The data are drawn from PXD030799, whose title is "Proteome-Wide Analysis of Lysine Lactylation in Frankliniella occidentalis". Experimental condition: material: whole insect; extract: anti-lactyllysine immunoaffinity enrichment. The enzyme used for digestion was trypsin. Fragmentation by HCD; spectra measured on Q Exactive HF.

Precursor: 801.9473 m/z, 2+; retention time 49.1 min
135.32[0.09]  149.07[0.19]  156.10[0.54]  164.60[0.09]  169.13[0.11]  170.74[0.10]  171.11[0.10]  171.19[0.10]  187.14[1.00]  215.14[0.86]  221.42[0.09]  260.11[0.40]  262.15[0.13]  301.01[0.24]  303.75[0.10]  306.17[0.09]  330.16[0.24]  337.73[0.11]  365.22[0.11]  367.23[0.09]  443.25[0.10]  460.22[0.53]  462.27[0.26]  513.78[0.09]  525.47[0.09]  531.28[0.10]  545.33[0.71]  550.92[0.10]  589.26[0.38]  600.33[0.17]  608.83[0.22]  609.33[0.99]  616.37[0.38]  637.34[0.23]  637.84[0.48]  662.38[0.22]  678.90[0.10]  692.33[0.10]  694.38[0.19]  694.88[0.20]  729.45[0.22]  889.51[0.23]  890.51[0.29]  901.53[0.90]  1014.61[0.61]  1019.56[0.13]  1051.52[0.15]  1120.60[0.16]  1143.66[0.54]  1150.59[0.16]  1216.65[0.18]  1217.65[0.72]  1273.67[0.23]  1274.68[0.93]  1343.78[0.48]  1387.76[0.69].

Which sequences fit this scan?
MQK[Lactyl]EITALAPSTIK 90%

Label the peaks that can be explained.
901.53  y9
545.33  y5
1014.61  y10
1143.66  y11
460.22  b3
1343.78  y12
260.11  b2
589.26  b4
616.37  y6
729.45  y7
443.25  internal K[Lactyl]EI

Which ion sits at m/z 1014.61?
m/z 1014.61 is y10: the last 10 residues (ITALAPSTIK), charge 1+.

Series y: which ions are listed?
y5, y6, y7, y9, y10, y11 and y12.

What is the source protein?
Actin, muscle (LOC113213118, A0A9C6U6W3, Frankliniella occidentalis), residues 314 to 327 (not unique: other genes encoding it, 3).

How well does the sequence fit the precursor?
The calculated m/z is 801.9422, so the error is +6.4 ppm.